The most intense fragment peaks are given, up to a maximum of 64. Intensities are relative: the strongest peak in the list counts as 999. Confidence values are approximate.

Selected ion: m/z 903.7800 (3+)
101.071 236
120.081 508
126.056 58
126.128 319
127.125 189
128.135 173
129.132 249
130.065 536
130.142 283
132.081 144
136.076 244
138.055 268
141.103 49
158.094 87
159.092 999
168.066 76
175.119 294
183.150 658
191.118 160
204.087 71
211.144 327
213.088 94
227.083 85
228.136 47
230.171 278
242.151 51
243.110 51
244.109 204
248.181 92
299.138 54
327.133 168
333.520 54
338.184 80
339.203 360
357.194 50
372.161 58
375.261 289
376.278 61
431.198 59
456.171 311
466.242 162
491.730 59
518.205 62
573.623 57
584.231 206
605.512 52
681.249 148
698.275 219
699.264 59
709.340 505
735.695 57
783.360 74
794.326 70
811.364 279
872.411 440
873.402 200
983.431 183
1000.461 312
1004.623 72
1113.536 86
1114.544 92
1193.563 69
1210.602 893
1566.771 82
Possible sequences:
- FAPDNEQNILWGLPLQYGWQYR with an M+1 precursor (0.80)
Matched peaks:
101.071 236 immonium Q
120.081 508 immonium F
126.056 58 n/a
126.128 319 n/a
127.125 189 n/a
128.135 173 n/a
129.132 249 n/a
130.065 536 n/a
130.142 283 n/a
132.081 144 n/a
136.076 244 immonium Y
138.055 268 n/a
141.103 49 n/a
158.094 87 y1-NH3
159.092 999 immonium W
168.066 76 n/a
175.119 294 y1
183.150 658 internal LP-CO
191.118 160 a2
204.087 71 n/a
211.144 327 internal LP
213.088 94 internal PD
227.083 85 n/a
228.136 47 internal NI
230.171 278 n/a
242.151 51 internal LQ
243.110 51 internal QN
244.109 204 internal WG
248.181 92 n/a
299.138 54 n/a
327.133 168 internal PDN
333.520 54 n/a
338.184 80 y2
339.203 360 internal PLQ
357.194 50 internal LWG
372.161 58 n/a
375.261 289 n/a
376.278 61 n/a
431.198 59 b4
456.171 311 internal PDNE
466.242 162 y3
491.730 59 n/a
518.205 62 n/a
573.623 57 n/a
584.231 206 internal PDNEQ
605.512 52 n/a
681.249 148 n/a
698.275 219 internal PDNEQN
699.264 59 n/a
709.340 505 y5
735.695 57 n/a
783.360 74 n/a
794.326 70 n/a
811.364 279 n/a
872.411 440 y6
873.402 200 n/a
983.431 183 y7-NH3
1000.461 312 y7
1004.623 72 n/a
1113.536 86 y8
1114.544 92 y8+i
1193.563 69 y9-NH3
1210.602 893 y9
1566.771 82 y12

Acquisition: Sampled organism(s): Homo sapiens. Conditions of this sample: material: induced sputum supernatant. The sample was digested using trypsin. Precursors were fragmented using HCD.